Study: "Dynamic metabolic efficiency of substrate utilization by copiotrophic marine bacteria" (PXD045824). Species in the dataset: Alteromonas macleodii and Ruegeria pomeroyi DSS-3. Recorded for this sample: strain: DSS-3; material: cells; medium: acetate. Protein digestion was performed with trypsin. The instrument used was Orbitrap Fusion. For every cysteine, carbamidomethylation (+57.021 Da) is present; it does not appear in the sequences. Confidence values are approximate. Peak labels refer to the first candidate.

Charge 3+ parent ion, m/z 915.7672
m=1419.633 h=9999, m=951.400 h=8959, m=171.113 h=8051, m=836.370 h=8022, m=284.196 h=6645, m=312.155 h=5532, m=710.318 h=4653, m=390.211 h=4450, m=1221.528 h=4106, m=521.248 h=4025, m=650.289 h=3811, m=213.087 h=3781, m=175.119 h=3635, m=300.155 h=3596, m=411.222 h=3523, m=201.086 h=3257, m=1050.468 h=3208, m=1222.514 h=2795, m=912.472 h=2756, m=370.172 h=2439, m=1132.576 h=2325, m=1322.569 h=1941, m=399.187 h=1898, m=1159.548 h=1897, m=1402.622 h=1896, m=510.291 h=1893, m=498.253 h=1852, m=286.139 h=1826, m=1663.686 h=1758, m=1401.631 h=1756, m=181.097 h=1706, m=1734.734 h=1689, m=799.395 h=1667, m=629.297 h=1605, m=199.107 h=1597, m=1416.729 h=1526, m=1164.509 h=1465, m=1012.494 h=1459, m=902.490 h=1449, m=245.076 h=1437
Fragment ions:
1419.633	y12
951.400	y7
171.113	b2
836.370	y6
284.196	b3
312.155	internal PDV
710.318	y12++
390.211	y3
1221.528	y10
521.248	y4
650.289	y5
213.087	internal PD
175.119	y1
411.222	internal PDVV
1050.468	y8
912.472	b9
370.172	internal PTGN
1322.569	y11
399.187	internal SPDV
510.291	internal PDVVV
286.139	internal VAD
1663.686	y14
1401.631	y12-H2O
181.097	internal PT-H2O
1734.734	y15
199.107	internal PT
1164.509	y9
245.076	internal DE
Best match: AVIMSPDVVVADEPTGNVDWEMSQR
ID confidence: 0.99
Modified residues: none
Mass error: +0.4 ppm
Explained intensity: 81%
Bond coverage: 16 of 24
Residues the ladder does not order: A1-V2, M4-V9, D12-E13, S23-Q24
Looks chimeric with: AEVIGNLTEGQTVDGVVK (2+, m/z 914.98): b2 201.086, b3 300.155, y9 902.490, y11 1132.576, y14 1416.729